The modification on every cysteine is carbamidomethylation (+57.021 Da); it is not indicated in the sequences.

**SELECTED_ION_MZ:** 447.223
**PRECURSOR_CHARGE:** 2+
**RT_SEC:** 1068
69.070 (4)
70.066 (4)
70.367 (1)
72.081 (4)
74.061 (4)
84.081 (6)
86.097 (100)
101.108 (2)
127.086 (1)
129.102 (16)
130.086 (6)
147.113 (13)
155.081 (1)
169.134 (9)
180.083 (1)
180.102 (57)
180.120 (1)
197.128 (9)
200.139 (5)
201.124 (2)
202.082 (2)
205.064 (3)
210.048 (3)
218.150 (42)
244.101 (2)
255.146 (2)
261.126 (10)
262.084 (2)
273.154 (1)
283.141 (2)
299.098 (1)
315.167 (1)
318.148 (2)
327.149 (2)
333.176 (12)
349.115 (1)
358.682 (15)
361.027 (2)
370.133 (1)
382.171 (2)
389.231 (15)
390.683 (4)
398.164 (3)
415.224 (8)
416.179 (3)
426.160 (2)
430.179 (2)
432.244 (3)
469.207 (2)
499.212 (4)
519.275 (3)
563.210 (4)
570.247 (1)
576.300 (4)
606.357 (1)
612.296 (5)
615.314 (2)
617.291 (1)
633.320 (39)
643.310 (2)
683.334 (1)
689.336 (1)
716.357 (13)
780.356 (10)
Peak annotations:
immonium L/I: 86.097
y2: 218.150
y7: 633.320
y1-H2O: 129.102
y8-CH4SO²⁺: 358.682
y1: 147.113
y8-CH4SO: 716.357
y3: 333.176
y8: 780.356
b2: 261.126
b2-CH4SO: 197.128
precursor-CH4SO²⁺: 415.224
immonium K-NH3: 84.081
y1-NH3: 130.086
y2-H2O: 200.139
b7-CH4SO: 612.296
y6: 576.300
immonium V: 72.081
y8²⁺: 390.683
y5: 519.275
internal M[Oxidation]G: 205.064
y4: 432.244
y8-NH3²⁺: 382.171
y7-H2O: 615.314
y2-NH3: 201.124
internal GGS: 202.082
internal M[Oxidation]GG: 262.084
immonium K: 101.108
b3: 318.148
internal M[Oxidation]GGS: 349.115
b8-CH4SO: 683.334
y3-H2O: 315.167
Proposed peptide: IM[Oxidation]GGSVDAK [0.99]
Modifications: oxidation on M2; Elemental formula: C36H64N10O14S; Calculated monoisotopic mass: 892.4324 Da; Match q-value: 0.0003; Observed mass: 892.431 Da; Stretches of unproven order: none

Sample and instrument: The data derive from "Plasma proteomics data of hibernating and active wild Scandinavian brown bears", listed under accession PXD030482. Source species: Ursus arctos arctos. Recorded for this sample: material: blood plasma (EDTA); extract: 50K MWCO filter permeate. Proteins were cut into peptides with trypsin. Spectra were acquired by HCD fragmentation; the instrument was Q Exactive HF.